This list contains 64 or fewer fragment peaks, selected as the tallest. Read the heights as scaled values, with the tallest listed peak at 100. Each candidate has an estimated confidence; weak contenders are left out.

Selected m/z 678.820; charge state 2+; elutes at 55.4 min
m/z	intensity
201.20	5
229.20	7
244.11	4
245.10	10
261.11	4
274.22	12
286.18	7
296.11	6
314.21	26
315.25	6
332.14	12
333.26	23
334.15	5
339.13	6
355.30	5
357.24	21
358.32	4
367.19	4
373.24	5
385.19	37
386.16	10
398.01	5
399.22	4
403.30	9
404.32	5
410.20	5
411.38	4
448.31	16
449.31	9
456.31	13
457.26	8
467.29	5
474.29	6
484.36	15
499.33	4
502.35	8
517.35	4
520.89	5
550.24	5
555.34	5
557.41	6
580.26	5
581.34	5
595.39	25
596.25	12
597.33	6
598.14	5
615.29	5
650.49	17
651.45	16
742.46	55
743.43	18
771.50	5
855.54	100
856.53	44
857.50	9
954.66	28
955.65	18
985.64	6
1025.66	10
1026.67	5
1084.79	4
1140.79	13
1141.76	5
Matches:
1. ESDAVLFFDGEK: 99%
Calculated monoisotopic mass: 1355.6245 Da; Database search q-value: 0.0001; Species: Arabidopsis thaliana; Observed mass: 1355.625 Da
Matched peaks:
| m/z | ion |
|---|---|
| 314.21 | b3-H2O |
| 332.14 | b3 |
| 333.26 | y3 |
| 385.19 | b4-H2O |
| 386.16 | b4-H2O iso1 |
| 403.30 | b4 |
| 448.31 | y4 |
| 474.29 | a5 |
| 484.36 | b5-H2O |
| 502.35 | b5 |
| 595.39 | y5 |
| 596.25 | y5 iso1 |
| 615.29 | b6 |
| 742.46 | y6 |
| 743.43 | y6 iso1 |
| 855.54 | y7 |
| 856.53 | y7 iso1 |
| 954.66 | y8 |
| 955.65 | y8 iso1 |
| 1025.66 | y9 |
| 1026.67 | y9 iso1 |
| 1140.79 | y10 |
| 1141.76 | y10 iso1 |

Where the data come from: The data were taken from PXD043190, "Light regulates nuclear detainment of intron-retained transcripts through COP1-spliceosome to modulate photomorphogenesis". The sample was obtained from Arabidopsis thaliana. The sample: genotype: DCS4 overexpression (Flag tag); treatment: immunoprecipitation bait DCS4 (Flag tag). Proteins were digested with trypsin. MS/MS on Orbitrap Fusion, fragmentation by HCD. Fragment m/z values are accurate only to about 0.5.